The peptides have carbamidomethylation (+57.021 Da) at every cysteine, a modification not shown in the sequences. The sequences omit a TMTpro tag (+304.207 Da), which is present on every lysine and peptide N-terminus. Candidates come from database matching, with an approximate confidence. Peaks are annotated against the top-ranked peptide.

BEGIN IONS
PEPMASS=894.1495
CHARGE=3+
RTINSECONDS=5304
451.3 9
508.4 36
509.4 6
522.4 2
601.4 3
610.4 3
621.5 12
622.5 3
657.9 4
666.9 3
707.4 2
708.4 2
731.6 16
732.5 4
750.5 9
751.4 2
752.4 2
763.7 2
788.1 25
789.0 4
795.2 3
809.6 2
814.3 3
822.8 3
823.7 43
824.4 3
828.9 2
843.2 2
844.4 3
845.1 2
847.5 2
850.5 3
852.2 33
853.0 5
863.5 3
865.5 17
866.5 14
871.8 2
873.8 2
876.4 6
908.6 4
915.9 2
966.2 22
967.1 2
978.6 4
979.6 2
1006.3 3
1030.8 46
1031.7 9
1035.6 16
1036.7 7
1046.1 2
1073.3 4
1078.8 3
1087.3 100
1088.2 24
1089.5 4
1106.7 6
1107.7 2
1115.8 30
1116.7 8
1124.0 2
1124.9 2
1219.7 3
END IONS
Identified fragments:
b17(2+) 1087.3
b16(2+) 1030.8
b12(2+) 823.7
y2 508.4
b13(2+) 852.2
b18(2+) 1115.8
b11(2+) 788.1
b15(2+) 966.2
y5 865.5
y11(2+) or b10(2+) 731.6
y7 1035.6
y3 621.5
y1 451.3
y4 750.5
y7 iso1 1036.7
y2 iso1 509.4
y8 1106.7
y6 978.6
b14(2+) 908.6
y3 iso1 622.5
y6 iso1 979.6
y4 iso1 751.4
y8 iso1 1107.7
Candidate: DHSPDLYSLELAGLDEIGK
Estimated probability: 99%
Mods: only the fixed ones | Chemical formula: C107[13C]14H192N24[15N]4O39 | Monoisotopic mass: 2679.4253 Da | Precursor mass error: +0.5 ppm | Explained intensity: 74% | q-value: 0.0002 | Precursor neutral mass: 2679.427 Da

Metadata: This sample is of Homo sapiens origin. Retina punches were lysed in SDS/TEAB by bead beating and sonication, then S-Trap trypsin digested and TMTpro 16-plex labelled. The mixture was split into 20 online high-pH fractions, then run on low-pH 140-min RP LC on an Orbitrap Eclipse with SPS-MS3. The sample: material: retina (macular punch inferior to fovea); mixed in multiplex: post-mortem interval 12 h and 18 h, 7 donors; fraction: high pH fraction 24% acetonitrile. Digestion was done with trypsin. The measurements used Orbitrap Eclipse as the mass spectrometer and CID for fragmentation. Fragment tolerance: 0.5 m/z.